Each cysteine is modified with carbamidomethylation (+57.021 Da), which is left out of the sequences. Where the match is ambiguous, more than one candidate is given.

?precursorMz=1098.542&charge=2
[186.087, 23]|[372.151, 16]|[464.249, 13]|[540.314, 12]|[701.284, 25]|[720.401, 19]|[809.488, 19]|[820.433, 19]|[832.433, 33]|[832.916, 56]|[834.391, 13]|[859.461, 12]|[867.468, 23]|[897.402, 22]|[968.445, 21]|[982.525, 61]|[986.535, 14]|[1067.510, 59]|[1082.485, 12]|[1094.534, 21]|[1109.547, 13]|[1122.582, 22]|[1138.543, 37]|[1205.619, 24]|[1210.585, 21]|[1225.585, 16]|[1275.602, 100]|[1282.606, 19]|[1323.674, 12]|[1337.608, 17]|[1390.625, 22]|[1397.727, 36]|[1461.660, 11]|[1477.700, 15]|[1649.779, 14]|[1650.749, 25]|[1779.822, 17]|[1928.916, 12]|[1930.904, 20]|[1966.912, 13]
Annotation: b7+ (701.284) | b9+ (897.402) | b10+ (968.445) | b11+ (1067.510) | b12+ (1138.543) | b13+ (1225.585) | b14+ (1282.606) | b18+ (1650.749) | b19+ (1779.822)
Best match: EGGDRGEPVAVASGPAAEELTAL - 90%
Modifications: none; Elemental formula: C92H150N26O36; Monoisotopic mass: 2195.0706 Da; Cleavages seen: 9 of 22; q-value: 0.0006; Observed mass: 2195.069 Da; Stretches of unproven order: E1-E7, P8-V9, P15-E18, L20-L23

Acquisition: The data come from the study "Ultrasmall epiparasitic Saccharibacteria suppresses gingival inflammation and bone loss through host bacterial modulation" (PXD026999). Sample: Schaalia odontolytica. Sample details: material: cell wall; medium: brain heart infusion (BHI) broth; time: 24 h growth; extract: mutanolysin-released cell wall proteins. The peptides result from digestion with trypsin. Mass spectrometer used: Orbitrap Fusion.